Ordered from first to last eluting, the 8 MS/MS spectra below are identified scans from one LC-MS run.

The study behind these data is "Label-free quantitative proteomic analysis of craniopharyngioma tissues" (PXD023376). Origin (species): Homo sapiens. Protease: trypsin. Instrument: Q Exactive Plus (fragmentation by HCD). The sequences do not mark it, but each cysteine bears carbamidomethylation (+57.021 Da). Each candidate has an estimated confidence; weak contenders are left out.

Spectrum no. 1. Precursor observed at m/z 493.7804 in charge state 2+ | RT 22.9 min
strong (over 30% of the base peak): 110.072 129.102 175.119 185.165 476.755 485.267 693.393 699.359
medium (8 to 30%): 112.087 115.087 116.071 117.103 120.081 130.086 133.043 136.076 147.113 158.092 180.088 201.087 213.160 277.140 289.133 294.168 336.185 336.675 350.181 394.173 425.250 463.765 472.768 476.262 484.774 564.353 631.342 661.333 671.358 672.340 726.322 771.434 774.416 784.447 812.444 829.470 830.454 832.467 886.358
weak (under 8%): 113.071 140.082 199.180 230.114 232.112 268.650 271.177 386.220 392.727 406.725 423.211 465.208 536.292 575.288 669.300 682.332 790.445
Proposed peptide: HRELYLR
Match confidence: 99%
PTMs: none; Monoisotopic mass: 985.5457 Da; Precursor mass error: +0.5 ppm; Matched intensity: 56%; Bond coverage: 6 of 6; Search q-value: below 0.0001; Neutral mass: 985.546 Da
Annotation: 110.072 is immonium H; 112.087 is immonium R-NH3; 136.076 is immonium Y; 158.092 is y1-NH3; 175.119 is y1; 268.650 is b4²⁺; 271.177 is y2-NH3; 277.140 is b2-NH3; 294.168 is b2; 350.181 is b5²⁺; 406.725 is b6²⁺; 423.211 is b3; 425.250 is y6²⁺; 484.774 is precursor-H2O²⁺; 485.267 is precursor-NH3²⁺; 536.292 is b4; 564.353 is y4; 671.358 is a5; 682.332 is b5-NH3; 693.393 is y5; 699.359 is b5; 784.447 is a6; 812.444 is b6; 832.467 is y6-NH3

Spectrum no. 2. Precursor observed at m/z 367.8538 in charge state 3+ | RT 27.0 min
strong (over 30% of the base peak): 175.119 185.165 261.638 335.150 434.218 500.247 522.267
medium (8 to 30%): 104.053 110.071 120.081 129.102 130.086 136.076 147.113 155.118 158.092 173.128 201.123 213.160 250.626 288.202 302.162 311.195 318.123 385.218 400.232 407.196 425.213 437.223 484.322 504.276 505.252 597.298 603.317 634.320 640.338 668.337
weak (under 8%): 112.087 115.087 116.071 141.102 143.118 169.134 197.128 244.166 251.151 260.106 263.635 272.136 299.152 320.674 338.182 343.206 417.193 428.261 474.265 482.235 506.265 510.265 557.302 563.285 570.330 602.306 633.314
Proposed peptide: DLRDPAVCR
Match confidence: 99%
PTMs: only the fixed ones; Monoisotopic mass: 1100.5397 Da; Precursor mass error: -0.1 ppm; Matched intensity: 44%; Bond coverage: 7 of 8; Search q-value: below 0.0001; Neutral mass: 1100.540 Da
Annotation: 112.087 is immonium R-NH3; 158.092 is y1-NH3; 175.119 is y1; 201.123 is a2; 250.626 is b4²⁺; 260.106 is internal-VC; 272.136 is internal-RD; 299.152 is b5²⁺; 318.123 is y2-NH3; 335.150 is y2; 385.218 is b3; 417.193 is y3-NH3; 434.218 is y3; 437.223 is y7²⁺; 482.235 is b4-H2O; 500.247 is b4; 505.252 is y4; 597.298 is b5; 602.306 is y5; 640.338 is a6; 668.337 is b6

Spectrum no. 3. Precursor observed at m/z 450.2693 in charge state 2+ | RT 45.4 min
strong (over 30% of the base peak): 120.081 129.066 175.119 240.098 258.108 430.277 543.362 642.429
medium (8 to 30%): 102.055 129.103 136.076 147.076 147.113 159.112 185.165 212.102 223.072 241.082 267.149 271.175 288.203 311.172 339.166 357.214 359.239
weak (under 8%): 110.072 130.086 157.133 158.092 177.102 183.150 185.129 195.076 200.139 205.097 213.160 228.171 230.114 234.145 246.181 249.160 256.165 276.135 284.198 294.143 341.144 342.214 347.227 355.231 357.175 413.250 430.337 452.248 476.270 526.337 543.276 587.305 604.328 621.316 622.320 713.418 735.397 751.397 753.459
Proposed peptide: EQVIAALR
Match confidence: 99%
PTMs: none; Monoisotopic mass: 898.5236 Da; Precursor mass error: +0.5 ppm; Matched intensity: 63%; Bond coverage: 6 of 7; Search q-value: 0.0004; Neutral mass: 898.524 Da
Annotation: 102.055 is a1; 157.133 is internal-IA-CO; 158.092 is y1-NH3; 175.119 is y1; 185.129 is internal-IA; 185.165 is internal-VI-CO; 213.160 is internal-VI; 230.114 is a2; 240.098 is b2-H2O; 241.082 is b2-NH3; 256.165 is internal-IAA; 258.108 is b2; 271.175 is y2-NH3; 284.198 is internal-VIA; 288.203 is y2; 339.166 is b3-H2O; 342.214 is y3-NH3; 355.231 is internal-VIAA; 357.175 is b3; 359.239 is y3; 413.250 is y4-NH3; 430.277 is y4; 452.248 is b4-H2O; 526.337 is y5-NH3; 543.362 is y5; 642.429 is y6; 753.459 is y7-NH3

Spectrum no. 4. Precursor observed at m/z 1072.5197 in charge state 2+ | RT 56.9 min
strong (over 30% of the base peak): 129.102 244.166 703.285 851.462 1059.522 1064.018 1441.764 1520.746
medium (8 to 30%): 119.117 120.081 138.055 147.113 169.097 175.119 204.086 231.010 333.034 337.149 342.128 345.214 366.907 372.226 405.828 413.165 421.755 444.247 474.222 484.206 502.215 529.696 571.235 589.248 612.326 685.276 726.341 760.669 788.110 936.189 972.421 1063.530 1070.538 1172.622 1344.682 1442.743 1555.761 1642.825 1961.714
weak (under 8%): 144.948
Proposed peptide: EDKESNPATINAATELDTPK
Match confidence: 90%
PTMs: none; Monoisotopic mass: 2143.0281 Da; Precursor mass error: -1.5 ppm; Matched intensity: 58%; Bond coverage: 9 of 19; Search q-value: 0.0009; Neutral mass: 2143.025 Da
Annotation: 129.102 is y1-H2O; 147.113 is y1; 169.097 is internal-PA; 244.166 is y2; 345.214 is y3; 474.222 is a4; 484.206 is b4-H2O; 502.215 is b4; 571.235 is b5-H2O; 589.248 is b5; 685.276 is b6-H2O; 703.285 is b6; 972.421 is b9; 1059.522 is y10; 1063.530 is precursor-H2O²⁺; 1064.018 is precursor-NH3²⁺; 1172.622 is y11; 1344.682 is y13; 1441.764 is y14; 1642.825 is y16

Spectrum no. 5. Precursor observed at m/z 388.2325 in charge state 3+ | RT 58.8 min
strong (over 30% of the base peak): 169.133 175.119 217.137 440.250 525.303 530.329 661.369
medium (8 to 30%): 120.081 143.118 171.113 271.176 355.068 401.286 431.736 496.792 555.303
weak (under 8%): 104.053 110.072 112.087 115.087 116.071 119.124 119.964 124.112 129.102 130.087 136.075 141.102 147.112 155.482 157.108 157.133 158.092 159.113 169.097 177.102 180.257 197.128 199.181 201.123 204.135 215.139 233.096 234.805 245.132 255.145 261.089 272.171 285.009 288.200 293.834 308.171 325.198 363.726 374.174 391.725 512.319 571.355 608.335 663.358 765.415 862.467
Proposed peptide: LGLPARPWPR
Match confidence: 99%
PTMs: none; Monoisotopic mass: 1161.6771 Da; Precursor mass error: -1.2 ppm; Matched intensity: 45%; Bond coverage: 7 of 9; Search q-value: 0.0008; Neutral mass: 1161.676 Da
Annotation: 112.087 is immonium R-NH3; 141.102 is internal-PA-CO; 143.118 is a2; 157.108 is y1-H2O; 158.092 is y1-NH3; 169.097 is internal-PA; 171.113 is b2; 175.119 is y1; 255.145 is y2-NH3; 272.171 is y2; 293.834 is y7³⁺; 325.198 is internal-PAR; 391.725 is y6²⁺; 431.736 is y7-NH3²⁺; 440.250 is y7²⁺; 496.792 is y8²⁺; 525.303 is y9²⁺; 555.303 is y4; 765.415 is y6-NH3; 862.467 is y7-NH3

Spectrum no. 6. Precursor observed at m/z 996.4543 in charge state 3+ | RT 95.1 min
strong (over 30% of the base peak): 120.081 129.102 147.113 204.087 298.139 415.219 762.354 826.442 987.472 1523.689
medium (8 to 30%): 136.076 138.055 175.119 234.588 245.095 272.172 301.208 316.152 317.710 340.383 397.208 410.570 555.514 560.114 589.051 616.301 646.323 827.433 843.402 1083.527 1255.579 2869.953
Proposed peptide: ACKPDLSAETPM[Oxidation]FPGNGDEQPLTENPR
Match confidence: 90%
PTMs: oxidation on M12; Monoisotopic mass: 2986.3437 Da; Precursor mass error: -0.9 ppm; Matched intensity: 39%; Bond coverage: 8 of 26; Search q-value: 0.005; Neutral mass: 2986.341 Da
Annotation: 120.081 is immonium F; 175.119 is y1; 272.172 is y2; 616.301 is y5; 762.354 is y14²⁺; 826.442 is y7; 843.402 is b8; 1083.527 is y9; 1255.579 is y11; 1523.689 is y14

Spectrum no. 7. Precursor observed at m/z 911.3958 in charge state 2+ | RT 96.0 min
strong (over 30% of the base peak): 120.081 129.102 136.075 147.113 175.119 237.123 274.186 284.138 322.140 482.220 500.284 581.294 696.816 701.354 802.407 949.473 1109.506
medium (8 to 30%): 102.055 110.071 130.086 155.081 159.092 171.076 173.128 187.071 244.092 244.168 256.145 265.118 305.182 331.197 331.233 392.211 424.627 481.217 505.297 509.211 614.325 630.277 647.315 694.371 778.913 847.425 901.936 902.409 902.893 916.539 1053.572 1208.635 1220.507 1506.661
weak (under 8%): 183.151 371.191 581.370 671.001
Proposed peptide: GEEGGPWCFTSNPEVR
Match confidence: 99%
PTMs: only the fixed ones; Monoisotopic mass: 1820.7788 Da; Precursor mass error: -1.0 ppm; Matched intensity: 50%; Bond coverage: 11 of 15; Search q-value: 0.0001; Neutral mass: 1820.777 Da
Annotation: 102.055 is immonium E; 120.081 is immonium F; 155.081 is internal-GP; 159.092 is immonium W; 175.119 is y1; 187.071 is b2; 244.092 is internal-EGG; 256.145 is internal-PW-CO; 274.186 is y2; 284.138 is internal-PW; 500.284 is y4; 614.325 is y5; 696.816 is y11²⁺; 701.354 is y6; 802.407 is y7; 902.893 is precursor-NH3²⁺; 949.473 is y8; 1109.506 is y9; 1506.661 is y13

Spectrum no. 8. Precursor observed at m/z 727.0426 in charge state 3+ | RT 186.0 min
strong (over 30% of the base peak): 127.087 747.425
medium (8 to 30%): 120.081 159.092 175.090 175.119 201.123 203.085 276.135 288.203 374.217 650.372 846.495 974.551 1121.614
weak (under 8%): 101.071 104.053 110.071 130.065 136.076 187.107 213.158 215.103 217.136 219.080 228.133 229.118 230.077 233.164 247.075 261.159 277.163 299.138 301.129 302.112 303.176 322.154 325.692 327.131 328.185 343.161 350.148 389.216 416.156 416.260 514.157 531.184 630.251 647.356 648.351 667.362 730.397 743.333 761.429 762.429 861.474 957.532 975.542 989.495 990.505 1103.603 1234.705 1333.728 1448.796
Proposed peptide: AMIDNWDVLFQVPPHIQR
Match confidence: 99%
PTMs: none; Monoisotopic mass: 2178.1044 Da; Precursor mass error: +0.7 ppm; Matched intensity: 76%; Bond coverage: 12 of 17; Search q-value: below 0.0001; Neutral mass: 2178.106 Da
Annotation: 101.071 is immonium Q; 104.053 is immonium M; 110.071 is immonium H; 120.081 is immonium F; 159.092 is immonium W; 175.090 is a2; 175.119 is y1; 187.107 is internal-DV-CO; 201.123 is internal-ID-CO; 203.085 is b2; 213.158 is internal-VL; 215.103 is internal-DV; 228.133 is internal-QV; 229.118 is internal-ID; 230.077 is internal-DN; 233.164 is internal-LF-CO; 261.159 is internal-LF; 276.135 is internal-FQ; 277.163 is y4²⁺; 301.129 is internal-NW; 302.112 is internal-WD; 303.176 is y2; 325.692 is y5²⁺; 328.185 is internal-DVL; 343.161 is internal-IDN; 374.217 is y6²⁺; 389.216 is internal-LFQ; 416.156 is internal-DNW; 416.260 is y3; 531.184 is internal-DNWD; 650.372 is y5; 730.397 is y6-NH3; 747.425 is y6; 846.495 is y7; 957.532 is y8-NH3; 974.551 is y8; 1121.614 is y9; 1234.705 is y10; 1448.796 is y12